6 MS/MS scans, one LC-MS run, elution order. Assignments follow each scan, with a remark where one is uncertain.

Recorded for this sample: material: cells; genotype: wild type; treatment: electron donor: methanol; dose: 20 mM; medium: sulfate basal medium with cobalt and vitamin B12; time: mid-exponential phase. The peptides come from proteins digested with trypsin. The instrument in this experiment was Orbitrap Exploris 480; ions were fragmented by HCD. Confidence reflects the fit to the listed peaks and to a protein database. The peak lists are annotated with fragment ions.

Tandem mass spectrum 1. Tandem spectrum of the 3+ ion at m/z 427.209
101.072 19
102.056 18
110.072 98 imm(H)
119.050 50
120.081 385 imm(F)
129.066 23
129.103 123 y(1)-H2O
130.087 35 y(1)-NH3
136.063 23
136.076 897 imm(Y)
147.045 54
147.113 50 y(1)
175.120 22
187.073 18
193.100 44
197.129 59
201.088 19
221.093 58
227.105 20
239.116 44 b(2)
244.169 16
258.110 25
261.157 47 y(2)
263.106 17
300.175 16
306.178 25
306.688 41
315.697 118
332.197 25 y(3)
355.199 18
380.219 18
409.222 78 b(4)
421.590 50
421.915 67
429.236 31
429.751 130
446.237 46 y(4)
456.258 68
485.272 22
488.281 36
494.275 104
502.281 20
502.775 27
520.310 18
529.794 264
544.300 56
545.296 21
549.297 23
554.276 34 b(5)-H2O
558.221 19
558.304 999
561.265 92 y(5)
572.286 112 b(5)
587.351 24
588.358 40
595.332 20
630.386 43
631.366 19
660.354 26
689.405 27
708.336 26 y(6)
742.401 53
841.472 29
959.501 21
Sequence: HTLGYFDNANK - 0.99
Modified residues: none | Chemical formula: C57H82N16O18 | Theoretical neutral mass: 1278.5993 Da | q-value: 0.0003

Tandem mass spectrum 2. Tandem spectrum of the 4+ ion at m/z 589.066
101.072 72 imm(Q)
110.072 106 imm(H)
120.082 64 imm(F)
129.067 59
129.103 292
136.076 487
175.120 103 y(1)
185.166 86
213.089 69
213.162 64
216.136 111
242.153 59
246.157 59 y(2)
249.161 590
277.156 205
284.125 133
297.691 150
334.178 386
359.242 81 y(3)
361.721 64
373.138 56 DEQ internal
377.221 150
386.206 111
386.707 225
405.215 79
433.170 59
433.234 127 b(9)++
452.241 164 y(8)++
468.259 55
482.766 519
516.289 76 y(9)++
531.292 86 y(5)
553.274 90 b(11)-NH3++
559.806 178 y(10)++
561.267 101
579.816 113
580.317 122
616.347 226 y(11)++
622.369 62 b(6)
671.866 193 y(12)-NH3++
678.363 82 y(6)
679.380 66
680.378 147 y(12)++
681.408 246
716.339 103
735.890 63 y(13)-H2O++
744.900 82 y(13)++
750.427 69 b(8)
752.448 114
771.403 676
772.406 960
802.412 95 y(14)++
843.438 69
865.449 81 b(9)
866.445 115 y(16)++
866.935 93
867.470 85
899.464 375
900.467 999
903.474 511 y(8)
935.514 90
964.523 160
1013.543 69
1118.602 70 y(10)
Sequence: HKGLSVGADEQISKPQFGDLAR - 0.99
Modified residues: none | Chemical formula: C102H165N31O33 | Theoretical neutral mass: 2352.2186 Da | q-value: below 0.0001
Likely interfering peptide: YLGAPLGEEAR, charge 2, m/z 588.31; its peaks: 277.156: b(2), 334.178: b(3), 405.215: b(4), 561.267: y(5), 771.403: y(7), 899.464: y(9)

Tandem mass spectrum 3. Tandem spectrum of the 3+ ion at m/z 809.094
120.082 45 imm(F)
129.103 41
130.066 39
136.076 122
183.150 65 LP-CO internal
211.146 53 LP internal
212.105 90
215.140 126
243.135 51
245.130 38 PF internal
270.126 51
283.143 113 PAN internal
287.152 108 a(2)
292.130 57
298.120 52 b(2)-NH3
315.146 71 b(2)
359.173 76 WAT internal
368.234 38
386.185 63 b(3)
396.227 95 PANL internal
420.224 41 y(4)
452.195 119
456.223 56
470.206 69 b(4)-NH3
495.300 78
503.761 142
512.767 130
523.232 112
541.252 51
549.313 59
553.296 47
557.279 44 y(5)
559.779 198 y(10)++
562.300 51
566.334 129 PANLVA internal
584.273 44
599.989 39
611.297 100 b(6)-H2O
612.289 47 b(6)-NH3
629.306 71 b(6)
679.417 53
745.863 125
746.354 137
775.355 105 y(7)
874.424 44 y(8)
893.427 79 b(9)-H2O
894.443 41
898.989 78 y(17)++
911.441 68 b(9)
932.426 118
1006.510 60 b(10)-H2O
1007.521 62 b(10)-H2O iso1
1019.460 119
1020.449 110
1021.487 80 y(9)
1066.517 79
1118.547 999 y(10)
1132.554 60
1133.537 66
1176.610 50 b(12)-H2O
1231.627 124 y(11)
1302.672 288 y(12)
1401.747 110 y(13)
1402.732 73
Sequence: QWATAAPANLVALPFVSMHGSTR - 0.99
Modified residues: none | Chemical formula: C109H169N31O30S | Theoretical neutral mass: 2424.2372 Da | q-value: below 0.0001

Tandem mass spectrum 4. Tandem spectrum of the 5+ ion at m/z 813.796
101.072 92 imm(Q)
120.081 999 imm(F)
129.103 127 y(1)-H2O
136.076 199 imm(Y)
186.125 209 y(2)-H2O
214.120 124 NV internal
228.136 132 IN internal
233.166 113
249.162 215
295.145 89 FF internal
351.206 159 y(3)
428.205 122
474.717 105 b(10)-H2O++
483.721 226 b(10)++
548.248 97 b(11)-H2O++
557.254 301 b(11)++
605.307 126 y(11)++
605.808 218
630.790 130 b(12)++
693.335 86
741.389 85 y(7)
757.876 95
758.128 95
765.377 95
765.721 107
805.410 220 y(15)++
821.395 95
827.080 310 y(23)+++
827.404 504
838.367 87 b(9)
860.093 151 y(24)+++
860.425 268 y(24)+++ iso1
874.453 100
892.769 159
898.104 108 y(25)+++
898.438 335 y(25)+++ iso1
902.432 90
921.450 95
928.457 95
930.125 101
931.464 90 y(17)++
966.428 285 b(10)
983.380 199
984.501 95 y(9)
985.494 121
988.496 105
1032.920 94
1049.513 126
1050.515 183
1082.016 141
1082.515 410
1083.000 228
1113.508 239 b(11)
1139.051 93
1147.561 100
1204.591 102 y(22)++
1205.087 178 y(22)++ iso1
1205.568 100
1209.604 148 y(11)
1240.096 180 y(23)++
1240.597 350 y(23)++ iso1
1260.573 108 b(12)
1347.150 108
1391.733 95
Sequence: TGDPHSATAQFFINVADNGFLDHTGKNPQGWGYAVFGK - 0.90
Modified residues: none | Chemical formula: C185H262N50O55 | Theoretical neutral mass: 4063.9242 Da | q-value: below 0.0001

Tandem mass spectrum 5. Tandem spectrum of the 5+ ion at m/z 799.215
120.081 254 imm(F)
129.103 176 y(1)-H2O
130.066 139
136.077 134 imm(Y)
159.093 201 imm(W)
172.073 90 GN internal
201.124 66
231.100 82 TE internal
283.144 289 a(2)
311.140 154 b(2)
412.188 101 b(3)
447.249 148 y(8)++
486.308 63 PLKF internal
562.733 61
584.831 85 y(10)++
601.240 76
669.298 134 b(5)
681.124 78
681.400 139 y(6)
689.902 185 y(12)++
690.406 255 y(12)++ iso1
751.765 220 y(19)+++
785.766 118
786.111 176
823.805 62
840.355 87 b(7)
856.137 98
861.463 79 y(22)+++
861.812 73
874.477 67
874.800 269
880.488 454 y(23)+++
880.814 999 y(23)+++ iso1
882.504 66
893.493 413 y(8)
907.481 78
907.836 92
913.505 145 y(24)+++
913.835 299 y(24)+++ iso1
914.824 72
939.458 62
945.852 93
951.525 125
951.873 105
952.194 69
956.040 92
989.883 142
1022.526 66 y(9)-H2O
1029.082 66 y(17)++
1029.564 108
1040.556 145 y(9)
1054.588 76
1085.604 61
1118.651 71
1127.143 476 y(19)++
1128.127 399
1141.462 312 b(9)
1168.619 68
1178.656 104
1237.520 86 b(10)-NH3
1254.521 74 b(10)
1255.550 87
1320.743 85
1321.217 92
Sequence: FYTEQGNWDLVGNNTPVFFLRDPLKFPDLNHAVK - 0.90
Modified residues: none | Chemical formula: C187H271N47O51 | Theoretical neutral mass: 3991.0057 Da | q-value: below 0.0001

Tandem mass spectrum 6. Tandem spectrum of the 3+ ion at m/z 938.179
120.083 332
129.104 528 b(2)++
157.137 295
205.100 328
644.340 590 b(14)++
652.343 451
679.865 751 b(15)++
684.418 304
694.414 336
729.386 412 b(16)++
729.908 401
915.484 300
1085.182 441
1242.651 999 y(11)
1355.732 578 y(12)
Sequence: KKATAGAGMVSDVAAVIGNVNQLAEELR - 0.60